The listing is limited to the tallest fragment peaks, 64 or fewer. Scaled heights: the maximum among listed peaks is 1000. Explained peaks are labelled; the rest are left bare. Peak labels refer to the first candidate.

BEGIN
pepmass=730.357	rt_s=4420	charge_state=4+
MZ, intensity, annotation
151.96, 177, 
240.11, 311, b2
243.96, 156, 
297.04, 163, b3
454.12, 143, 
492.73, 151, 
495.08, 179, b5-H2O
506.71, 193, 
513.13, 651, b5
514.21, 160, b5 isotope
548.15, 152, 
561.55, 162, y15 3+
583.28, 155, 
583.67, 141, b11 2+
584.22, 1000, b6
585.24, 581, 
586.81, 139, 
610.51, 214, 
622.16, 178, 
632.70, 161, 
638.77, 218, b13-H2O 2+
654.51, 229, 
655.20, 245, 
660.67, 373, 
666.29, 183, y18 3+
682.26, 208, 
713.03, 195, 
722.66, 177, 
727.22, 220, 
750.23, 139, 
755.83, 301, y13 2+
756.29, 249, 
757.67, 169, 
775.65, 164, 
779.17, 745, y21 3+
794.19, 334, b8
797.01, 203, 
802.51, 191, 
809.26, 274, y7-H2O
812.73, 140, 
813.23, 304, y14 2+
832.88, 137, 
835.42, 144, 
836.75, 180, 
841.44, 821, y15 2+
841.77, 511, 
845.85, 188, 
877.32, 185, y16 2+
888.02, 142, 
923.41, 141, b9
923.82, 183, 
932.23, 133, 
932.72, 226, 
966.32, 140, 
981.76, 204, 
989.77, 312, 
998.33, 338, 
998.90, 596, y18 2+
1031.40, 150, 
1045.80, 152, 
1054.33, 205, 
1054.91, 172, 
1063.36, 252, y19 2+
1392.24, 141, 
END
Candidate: [-17.0265]-QKGTDAPIENEAGNGLKNDRYTVAM[+15.9949]AR, probability 0.90
Mods: cyclisation to pyroglutamate on the N-terminus and oxidation on M25
Calculated monoisotopic mass: 2917.3988 Da
Cleavages seen: 10 of 26
Protein match: Peptidyl-prolyl cis-trans isomerase (ppiB, Q0KCB2)
Location: 63-89
Organism: Cupriavidus necator
Neutral mass: 2917.399 Da
Residues whose order the peaks leave open: Q1-K2, T4-D5, P7-I8, N10-E11, G15-R27

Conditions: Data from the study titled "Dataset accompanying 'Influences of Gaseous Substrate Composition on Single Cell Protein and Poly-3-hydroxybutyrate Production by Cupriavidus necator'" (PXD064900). The material is from Cupriavidus necator H16. Sample details: strain: H16 (ATCC 17699); material: cell pellet; medium: defined minimal medium DSM 55 modified. Enzyme used for proteolysis: trypsin. Run on Orbitrap Fusion Lumos. MS2 resolution: low (0.5 m/z tolerance).